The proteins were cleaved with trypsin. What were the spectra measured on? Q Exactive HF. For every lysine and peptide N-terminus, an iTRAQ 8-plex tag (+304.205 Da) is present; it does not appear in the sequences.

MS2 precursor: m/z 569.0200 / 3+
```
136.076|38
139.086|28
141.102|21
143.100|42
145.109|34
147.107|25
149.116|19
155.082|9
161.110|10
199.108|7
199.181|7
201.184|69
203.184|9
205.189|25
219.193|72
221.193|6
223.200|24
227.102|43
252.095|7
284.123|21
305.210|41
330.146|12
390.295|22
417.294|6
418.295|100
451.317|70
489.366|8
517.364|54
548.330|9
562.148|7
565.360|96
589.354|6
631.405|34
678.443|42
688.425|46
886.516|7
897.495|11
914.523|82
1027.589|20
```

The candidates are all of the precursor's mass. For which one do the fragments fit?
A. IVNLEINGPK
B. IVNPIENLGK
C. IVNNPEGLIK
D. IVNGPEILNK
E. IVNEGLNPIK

Which one? D, IVNGPEILNK. Matched b and y ions by option: 4 for A, 4 for B, 4 for C, 8 for D and 4 for E.

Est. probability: 99%
Assignments:
451.317,y1
565.360,y2
678.443,y3
418.295,b1
517.364,b2
631.405,b3
688.425,b4
914.523,b6
548.330,y2-NH3
897.495,b6-NH3
489.366,a2
155.082,internal GP
199.108,internal PE-CO
227.102,internal PE
284.123,internal GPE
305.210,intact tag